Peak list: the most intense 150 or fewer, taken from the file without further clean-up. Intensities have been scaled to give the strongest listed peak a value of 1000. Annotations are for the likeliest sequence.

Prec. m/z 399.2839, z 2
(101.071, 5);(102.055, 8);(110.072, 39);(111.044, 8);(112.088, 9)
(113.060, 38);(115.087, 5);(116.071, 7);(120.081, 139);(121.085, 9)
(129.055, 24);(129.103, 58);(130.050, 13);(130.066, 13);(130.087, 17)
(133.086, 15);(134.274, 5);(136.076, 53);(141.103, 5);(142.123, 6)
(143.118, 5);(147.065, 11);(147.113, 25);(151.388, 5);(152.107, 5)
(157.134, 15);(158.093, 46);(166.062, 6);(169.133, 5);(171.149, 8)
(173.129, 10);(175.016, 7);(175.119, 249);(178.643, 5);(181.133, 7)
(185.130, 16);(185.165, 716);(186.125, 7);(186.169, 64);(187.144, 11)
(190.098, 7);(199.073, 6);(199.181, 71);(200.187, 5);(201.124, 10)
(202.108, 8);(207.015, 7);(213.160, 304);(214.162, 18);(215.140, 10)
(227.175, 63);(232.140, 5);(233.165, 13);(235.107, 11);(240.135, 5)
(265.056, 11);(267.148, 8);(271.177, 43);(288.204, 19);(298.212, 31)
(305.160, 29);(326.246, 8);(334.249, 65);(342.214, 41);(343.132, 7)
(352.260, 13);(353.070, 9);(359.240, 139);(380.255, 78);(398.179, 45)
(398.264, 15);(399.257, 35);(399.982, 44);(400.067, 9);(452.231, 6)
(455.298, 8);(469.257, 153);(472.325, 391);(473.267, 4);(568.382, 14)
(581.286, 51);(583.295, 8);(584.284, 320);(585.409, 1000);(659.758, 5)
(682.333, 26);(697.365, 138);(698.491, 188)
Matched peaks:
112.088  imm(R-NH3)
157.134  internal LA-CO
158.093  y1-NH3
175.119  y1
185.130  internal LA
185.165  a2
186.169  a2 iso1
199.181  internal LL-CO
213.160  b2
214.162  b2 iso1
227.175  internal LL
271.177  y2-NH3
288.204  y2
298.212  internal LLA
326.246  b3
342.214  y3-NH3
359.240  y3
455.298  y4-NH3
472.325  y4
568.382  y5-NH3
585.409  y5
698.491  y6
Sequence: VLLLALR
Confidence in the match: high
Molecular formula: C38H72N10O8 | Bond coverage: 6 of 6 | Protein: DNA-directed RNA polymerase I subunit RPA1 (TRP11, P16355) | Protein's organism: Trypanosoma brucei | Order not shown by the fragments: none

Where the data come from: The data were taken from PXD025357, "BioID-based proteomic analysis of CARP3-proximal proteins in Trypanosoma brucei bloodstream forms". The sample derives from Trypanosoma brucei. Experimental condition: material: cells; time: bloodstream form. The peptides come from proteins digested with trypsin. The spectra were recorded on Q Exactive. Peaks come from MaxQuant's processed lists, in which most multiply charged fragments are given as 1+.